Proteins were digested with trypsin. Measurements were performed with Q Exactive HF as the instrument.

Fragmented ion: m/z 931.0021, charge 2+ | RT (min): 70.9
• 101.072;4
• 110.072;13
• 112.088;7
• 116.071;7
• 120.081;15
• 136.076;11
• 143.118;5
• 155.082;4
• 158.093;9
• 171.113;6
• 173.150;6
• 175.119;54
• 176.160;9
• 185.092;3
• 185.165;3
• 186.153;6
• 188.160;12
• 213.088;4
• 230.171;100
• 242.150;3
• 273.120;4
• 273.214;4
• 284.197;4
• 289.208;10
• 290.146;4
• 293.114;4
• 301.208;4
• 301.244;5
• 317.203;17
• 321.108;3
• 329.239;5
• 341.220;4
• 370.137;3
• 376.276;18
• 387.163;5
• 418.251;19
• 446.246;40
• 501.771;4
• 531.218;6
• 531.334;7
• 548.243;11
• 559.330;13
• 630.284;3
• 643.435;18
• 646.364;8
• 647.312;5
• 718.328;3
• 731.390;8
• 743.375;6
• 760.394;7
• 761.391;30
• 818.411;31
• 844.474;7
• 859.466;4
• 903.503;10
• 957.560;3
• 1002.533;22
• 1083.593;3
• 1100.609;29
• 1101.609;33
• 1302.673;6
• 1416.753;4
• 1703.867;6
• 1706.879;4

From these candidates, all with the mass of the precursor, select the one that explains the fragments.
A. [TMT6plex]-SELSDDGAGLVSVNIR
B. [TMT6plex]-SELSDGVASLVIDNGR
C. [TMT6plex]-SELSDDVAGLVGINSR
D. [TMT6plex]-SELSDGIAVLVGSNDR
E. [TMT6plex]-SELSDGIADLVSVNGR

Answer: D ([TMT6plex]-SELSDGIAVLVGSNDR). The b and y ion matches total 8 for A, 9 for B, 8 for C, 16 for D and 12 for E.

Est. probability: 99%
Labelled peaks:
immonium R-NH3	112.088
internal GI-CO	143.118
y1-NH3	158.093
internal GI	171.113
y1	175.119
tag ion	230.171
internal GIA	242.150
y2-NH3	273.120
internal IAV	284.197
a1	289.208
y2	290.146
b1	317.203
internal GIAV	341.220
y3-NH3	387.163
a2	418.251
b2	446.246
y5-NH3	531.218
a3	531.334
y5	548.243
b3	559.330
y6-NH3	630.284
b4	646.364
y6	647.312
b5-H2O	743.375
y7	760.394
b5	761.391
b6	818.411
y8	859.466
b8	1002.533
b9-H2O	1083.593
y11	1100.609
b9	1101.609
y13	1302.673